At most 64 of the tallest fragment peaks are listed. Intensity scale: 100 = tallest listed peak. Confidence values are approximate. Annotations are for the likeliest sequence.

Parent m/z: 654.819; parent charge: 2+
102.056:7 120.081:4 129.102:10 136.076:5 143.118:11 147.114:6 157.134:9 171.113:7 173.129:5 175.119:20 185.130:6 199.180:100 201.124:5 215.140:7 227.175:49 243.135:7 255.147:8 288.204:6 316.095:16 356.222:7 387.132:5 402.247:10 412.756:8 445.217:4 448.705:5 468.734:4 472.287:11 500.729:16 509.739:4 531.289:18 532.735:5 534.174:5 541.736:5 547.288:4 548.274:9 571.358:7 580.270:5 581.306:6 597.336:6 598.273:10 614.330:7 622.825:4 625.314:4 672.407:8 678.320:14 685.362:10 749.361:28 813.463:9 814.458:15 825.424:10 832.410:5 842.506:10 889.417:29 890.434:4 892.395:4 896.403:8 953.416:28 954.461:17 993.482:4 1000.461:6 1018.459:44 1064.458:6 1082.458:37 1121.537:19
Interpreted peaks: y1 at 175.119 | y2 at 288.204 | y3 at 402.247 | y4 at 531.289 | y5 at 678.320 | y6 at 749.361 | y7 at 896.403 | y7++ at 448.705 | y8 at 953.416 | y9 at 1082.458 | y9++ at 541.736 | y10++ at 598.273 | b2 at 227.175 | b3 at 356.222 | y5-CH4SO at 614.330 | y6-CH4SO at 685.362 | y8-CH4SO at 889.417 | y9-CH4SO at 1018.459 | y9-H2O at 1064.458 | y9-H2O++ at 532.735 | a2 at 199.180 | internal-LE-CO at 215.140 | internal-LE at 243.135 | E immonium at 102.056
Best hit: LLEGM(+15.99)AM(+15.99)ENLR, 99%
Modifications: oxidation on M5 and oxidation on M7
Monoisotopic mass: 1307.6214 Da
Share of listed intensity explained: 61%
Cleavages seen: 10 of 10
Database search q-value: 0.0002
Taxon: Marchantia polymorpha
Observed mass: 1307.623 Da
Order not shown by the fragments: none

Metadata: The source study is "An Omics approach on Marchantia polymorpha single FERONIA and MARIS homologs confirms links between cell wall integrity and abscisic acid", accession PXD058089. This sample is of Marchantia polymorpha origin. The sample: run type: fraction series; material: thallus with rhizoids; pooled conditions: Tak-1, Tak-2, Mpfer-1, Mpmri-1; extract: strong cation exchange fractionation; fraction: SCX fraction 6. Enzyme: trypsin. The peptide ions were fragmented by HCD; the mass spectrometer was Q Exactive Plus.